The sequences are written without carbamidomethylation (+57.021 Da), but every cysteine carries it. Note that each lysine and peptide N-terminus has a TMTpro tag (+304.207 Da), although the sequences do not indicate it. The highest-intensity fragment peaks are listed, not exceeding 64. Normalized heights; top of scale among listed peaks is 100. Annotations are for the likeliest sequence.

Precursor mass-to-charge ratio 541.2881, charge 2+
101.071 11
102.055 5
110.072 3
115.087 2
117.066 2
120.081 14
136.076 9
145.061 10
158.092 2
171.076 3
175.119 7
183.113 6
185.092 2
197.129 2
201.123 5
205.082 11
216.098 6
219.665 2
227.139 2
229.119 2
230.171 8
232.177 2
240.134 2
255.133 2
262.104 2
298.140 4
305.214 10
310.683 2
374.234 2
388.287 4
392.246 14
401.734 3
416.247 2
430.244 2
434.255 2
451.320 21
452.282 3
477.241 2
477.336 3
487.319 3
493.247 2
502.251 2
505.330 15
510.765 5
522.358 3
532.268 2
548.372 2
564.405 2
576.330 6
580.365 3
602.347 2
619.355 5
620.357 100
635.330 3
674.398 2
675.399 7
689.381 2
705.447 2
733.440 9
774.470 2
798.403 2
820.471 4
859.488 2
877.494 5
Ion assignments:
205.082  y2+ +AN[+0.9840]
262.104  y3+ +G
392.246  b1+ +S
505.330  b2+ +I
620.357  b3+ +D
733.440  b4+ +I
820.471  b5+ +S
877.494  b6+ +G
487.319  b2-H2O+
602.347  b3-H2O+
859.488  b6-H2O+
477.336  a2+
705.447  a4+
117.066  internal SG-CO
145.061  internal SG
183.113  internal IS-H2O
201.123  internal IS
216.098  internal SGA
229.119  internal ID
305.214  tag ion
Candidates, best first:
1) SIDISGAN[+0.9840] (99%)
Mods: deamidation on N8
Formula: C39[13C]7H77N9[15N]2O18

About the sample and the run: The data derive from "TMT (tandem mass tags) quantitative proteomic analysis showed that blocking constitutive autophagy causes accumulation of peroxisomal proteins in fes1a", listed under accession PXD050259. Source species: Arabidopsis thaliana. Experimental condition: material: seedlings; medium: MS solid medium. Protease: trypsin. Mass spectrometer: Q Exactive HF. Fragmentation method: HCD.